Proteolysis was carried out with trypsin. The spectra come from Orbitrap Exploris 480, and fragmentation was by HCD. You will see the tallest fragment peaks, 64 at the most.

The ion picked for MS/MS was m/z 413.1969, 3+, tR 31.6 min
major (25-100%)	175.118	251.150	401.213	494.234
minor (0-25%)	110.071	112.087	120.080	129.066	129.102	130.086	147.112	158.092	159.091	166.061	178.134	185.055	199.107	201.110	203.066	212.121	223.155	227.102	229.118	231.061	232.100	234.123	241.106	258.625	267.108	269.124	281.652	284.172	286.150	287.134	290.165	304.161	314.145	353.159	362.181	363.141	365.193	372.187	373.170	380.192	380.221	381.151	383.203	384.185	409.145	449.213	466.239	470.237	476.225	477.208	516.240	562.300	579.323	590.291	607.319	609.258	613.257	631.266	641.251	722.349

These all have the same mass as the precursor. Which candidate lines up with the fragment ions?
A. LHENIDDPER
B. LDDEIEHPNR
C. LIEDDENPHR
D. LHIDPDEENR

Option A. Matching b and y ions: 12 for A, 3 for B, 1 for C and 2 for D.

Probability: 0.90
Other contenders: IHENIDDPER (0.10)
Identified fragments for the first candidate: 110.071 = imm(H); 112.087 = imm(R-NH3); 158.092 = y1-NH3+; 175.118 = y1+; 199.107 = int PE-CO; 201.110 = y3++; 203.066 = int DD-CO; 223.155 = a2+; 227.102 = int PE; 229.118 = int ID; 231.061 = int DD; 251.150 = b2+; 258.625 = y4++; 267.108 = int HE; 286.150 = y2-H2O+; 287.134 = y2-NH3+; 304.161 = y2+; 353.159 = b6-NH3++; 362.181 = b3-H2O+; 363.141 = int HEN-H2O; 380.192 = b3+; 381.151 = int HEN; 383.203 = y3-H2O+; 384.185 = y3-NH3+; 401.213 = y3+; 466.239 = a4+; 476.225 = b4-H2O+; 477.208 = b4-NH3+; 494.234 = b4+; 516.240 = y4+; 579.323 = a5+; 590.291 = b5-NH3+; 607.319 = b5+; 613.257 = y5-H2O+; 631.266 = y5+; 722.349 = b6+